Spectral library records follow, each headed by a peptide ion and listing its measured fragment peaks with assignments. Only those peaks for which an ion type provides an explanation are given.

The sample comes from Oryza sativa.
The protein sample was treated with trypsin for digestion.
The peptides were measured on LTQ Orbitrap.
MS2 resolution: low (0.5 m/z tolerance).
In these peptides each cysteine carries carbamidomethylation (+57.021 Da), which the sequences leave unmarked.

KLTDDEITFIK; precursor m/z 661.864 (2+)
440.12|67 b4-18
458.43|135 b4
508.51|79 y4
573.27|65 b5
621.55|72 y5
653.12|546 precursor-18^2
865.39|492 y7
866.21|138 y7 13C
916.66|144 b8
917.49|67 b8 13C
1063.48|419 b9
1081.59|999 y9
1158.73|135 b10-18
1176.49|279 b10
1194.59|440 y10
Probability correct: 0.99

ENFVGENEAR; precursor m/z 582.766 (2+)
244.16|28 b2
246.32|54 y2
373.03|197 b3-18
375.31|29 y3
461.39|49 y8^2
489.30|252 y4
573.82|79 precursor-18^2
618.27|107 y5
658.42|93 b6-18 or y6-17
675.38|999 y6
774.44|330 y7
901.28|35 b8-18
921.42|123 y8
Probability correct: 0.99

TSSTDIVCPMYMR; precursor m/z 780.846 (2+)
306.31|38 y2
469.38|74 y3
474.08|39 b5-18
492.14|46 b5
587.27|70 b6-18
605.24|90 b6
677.86|45 y11-18^2
686.33|187 b7-18
687.31|14 b7-18 13C
697.38|532 y5
698.41|23 y5 13C
704.31|193 b7
705.34|15 b7 13C
846.21|93 b8-18
857.35|999 y6
858.33|32 y6 13C
864.19|141 b8
956.45|677 y7
957.42|35 y7 13C
1069.45|154 y8
1070.44|15 y8 13C
1184.48|76 y9
1285.52|45 y10
Probability correct: 0.99

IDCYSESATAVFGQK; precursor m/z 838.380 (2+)
461.27|169 y4-18
479.23|978 y4
524.07|107 a4
621.23|106 b5-18
649.42|219 y6
715.17|388 y13-18^2
724.47|203 y13^2
750.32|349 y7
768.13|144 b6
908.46|999 y9
1009.29|129 b9-18
1037.45|170 y10
1106.35|124 y11-18
1124.39|693 y11
1179.48|240 b11-18
1197.22|394 b11
1287.72|124 y12
1326.53|114 b12-18
1344.27|195 b12
1529.59|117 b14
Probability correct: 0.99

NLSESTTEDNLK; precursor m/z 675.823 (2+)
200.05|51 a2
227.95|129 b2
297.12|73 b3-18
315.20|32 b3
374.26|25 y3
425.95|54 b4-18
444.10|41 b4
489.28|88 y4
531.26|39 b5
562.30|41 y10^2
618.41|107 y5
632.14|39 b6
666.70|175 precursor-18^2
715.17|21 b7-18
719.32|182 y6
733.39|23 b7
820.35|135 y7
844.27|31 b8-18
862.21|33 b8
907.44|350 y8
977.41|22 b9
1018.49|31 y9-18
1036.33|327 y9
1091.40|23 b10
1105.56|87 y10-18
1123.33|999 y10
1187.26|20 b11-17
Probability correct: 0.99

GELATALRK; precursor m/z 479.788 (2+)
187.07|146 b2
300.11|187 b3
303.22|81 y2
330.33|165 y6^2
371.16|96 b4
386.85|999 y7^2
416.33|194 y3
451.29|85 y8^2
454.23|59 b5-18
470.75|802 precursor-18^2
487.43|93 y4
525.28|74 b6-18
570.41|44 y5-18
588.43|966 y5
589.58|50 y5 13C
638.30|33 b7-18
641.38|82 y6-18
656.42|56 b7
659.46|819 y6
660.52|32 y6 13C
772.48|174 y7
773.54|29 y7 13C
812.38|182 b8
Probability correct: 0.99